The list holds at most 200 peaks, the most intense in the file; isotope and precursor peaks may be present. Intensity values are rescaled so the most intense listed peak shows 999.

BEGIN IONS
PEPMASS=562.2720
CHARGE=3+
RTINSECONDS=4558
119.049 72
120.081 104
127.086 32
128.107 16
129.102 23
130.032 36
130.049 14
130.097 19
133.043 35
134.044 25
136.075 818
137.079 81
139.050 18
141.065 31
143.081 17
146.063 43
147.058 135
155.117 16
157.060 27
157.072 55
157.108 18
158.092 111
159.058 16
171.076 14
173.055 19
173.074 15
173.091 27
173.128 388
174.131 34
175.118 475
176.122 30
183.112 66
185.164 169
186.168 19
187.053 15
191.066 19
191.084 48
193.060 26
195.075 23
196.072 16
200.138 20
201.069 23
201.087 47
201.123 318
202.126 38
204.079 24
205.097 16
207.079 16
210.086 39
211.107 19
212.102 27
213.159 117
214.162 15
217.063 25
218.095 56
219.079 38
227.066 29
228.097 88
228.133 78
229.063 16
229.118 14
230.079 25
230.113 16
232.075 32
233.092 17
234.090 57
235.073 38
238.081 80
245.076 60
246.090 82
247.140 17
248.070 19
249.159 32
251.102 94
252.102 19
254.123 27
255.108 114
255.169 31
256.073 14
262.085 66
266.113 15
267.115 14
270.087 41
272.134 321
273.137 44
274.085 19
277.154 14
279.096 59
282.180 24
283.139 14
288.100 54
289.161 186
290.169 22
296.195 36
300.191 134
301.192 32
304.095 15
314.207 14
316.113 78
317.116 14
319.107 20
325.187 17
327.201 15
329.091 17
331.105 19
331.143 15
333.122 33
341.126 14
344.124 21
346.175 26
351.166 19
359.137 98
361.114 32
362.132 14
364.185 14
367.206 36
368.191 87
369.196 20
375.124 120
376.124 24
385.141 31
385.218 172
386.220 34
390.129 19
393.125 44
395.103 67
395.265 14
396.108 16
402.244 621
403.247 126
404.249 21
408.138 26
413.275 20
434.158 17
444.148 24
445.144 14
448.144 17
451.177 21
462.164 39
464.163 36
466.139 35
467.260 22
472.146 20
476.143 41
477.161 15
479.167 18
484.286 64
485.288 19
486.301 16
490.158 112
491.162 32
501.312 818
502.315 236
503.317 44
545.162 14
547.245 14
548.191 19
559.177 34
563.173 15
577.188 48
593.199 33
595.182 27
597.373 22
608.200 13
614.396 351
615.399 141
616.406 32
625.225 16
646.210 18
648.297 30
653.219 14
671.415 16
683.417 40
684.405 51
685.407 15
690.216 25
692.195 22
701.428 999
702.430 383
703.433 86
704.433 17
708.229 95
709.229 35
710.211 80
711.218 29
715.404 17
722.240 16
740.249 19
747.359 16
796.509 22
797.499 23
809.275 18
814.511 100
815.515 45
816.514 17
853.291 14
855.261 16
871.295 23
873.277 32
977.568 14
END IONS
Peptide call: MSC[Propionamide]AEDYLSLVLNR - 0.90
Molecular formula: C71H117N19O24S2; Theoretical neutral mass: 1683.7960 Da; Backbone bonds with an ion: 12 of 13; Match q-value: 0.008; Order not fixed by the main ion series: M1-S2
Identified fragments: 175.118 = y1 | 289.161 = y2 | 402.244 = y3 | 501.312 = y4 | 614.396 = y5 | 701.428 = y6 | 814.511 = y7 | 977.568 = y8 | 219.079 = b2 | 393.125 = b3 | 464.163 = b4 | 593.199 = b5 | 708.229 = b6 | 871.295 = b7 | 157.108 = y1-H2O | 158.092 = y1-NH3 | 272.134 = y2-NH3 | 385.218 = y3-NH3 | 484.286 = y4-NH3 | 597.373 = y5-NH3 | 683.417 = y6-H2O | 684.405 = y6-NH3 | 201.069 = b2-H2O | 690.216 = b6-H2O | 191.084 = a2 | 173.091 = int AE-CO | 173.128 = int LS-CO | 183.112 = int LS-H2O | 185.164 = int LV-CO | 200.138 = int LN-CO | 201.087 = int AE | 201.123 = int LS | 213.159 = int LV | 218.095 = int C[Propionamide]A-CO | 227.066 = int ED-H2O | 228.133 = int LN | 234.090 = int SC[Propionamide]-CO | 245.076 = int ED | 246.090 = int C[Propionamide]A | 249.159 = int YL-CO | 251.102 = int DY-CO | 262.085 = int SC[Propionamide] | 277.154 = int YL | 279.096 = int DY | 282.180 = int SLV-H2O | 296.195 = int LSL-H2O | 300.191 = int SLV | 314.207 = int LSL | 316.113 = int AED | 327.201 = int VLN | 333.122 = int SC[Propionamide]A | 346.175 = int YLS-H2O | 364.185 = int YLS | 390.129 = int EDY-H2O | 408.138 = int EDY | 413.275 = int LSLV | 462.164 = int SC[Propionamide]AE | 490.158 = int C[Propionamide]AED | 136.075 = immonium Y | 137.079 = immonium Y isotope | 174.131 = int LS-CO isotope | 176.122 = y1 isotope | 186.168 = int LV-CO isotope | 202.126 = int LS isotope | 214.162 = int LV isotope | 252.102 = int DY-CO isotope | 273.137 = y2-NH3 isotope | 301.192 = int SLV isotope | 317.116 = int AED isotope | 386.220 = y3-NH3 isotope | 403.247 = y3 isotope | 404.249 = y3 2nd isotope | 485.288 = y4-NH3 isotope | 491.162 = int C[Propionamide]AED isotope | 502.315 = y4 isotope | 503.317 = y4 2nd isotope | 615.399 = y5 isotope | 616.406 = y5 2nd isotope | 685.407 = y6-NH3 isotope | 702.430 = y6 isotope | 703.433 = y6 2nd isotope | 704.433 = y6 3rd isotope | 709.229 = b6 isotope | 815.515 = y7 isotope | 816.514 = y7 2nd isotope

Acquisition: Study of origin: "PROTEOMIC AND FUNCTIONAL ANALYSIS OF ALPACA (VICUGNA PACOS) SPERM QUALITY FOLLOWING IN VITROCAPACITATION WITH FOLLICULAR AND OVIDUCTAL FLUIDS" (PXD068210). Organism: Vicugna pacos. Conditions of this sample: material: follicular fluid; time: preovulatory (7-9 mm follicles). Digested with trypsin. Fragment spectra were generated by HCD and measured on Q Exactive.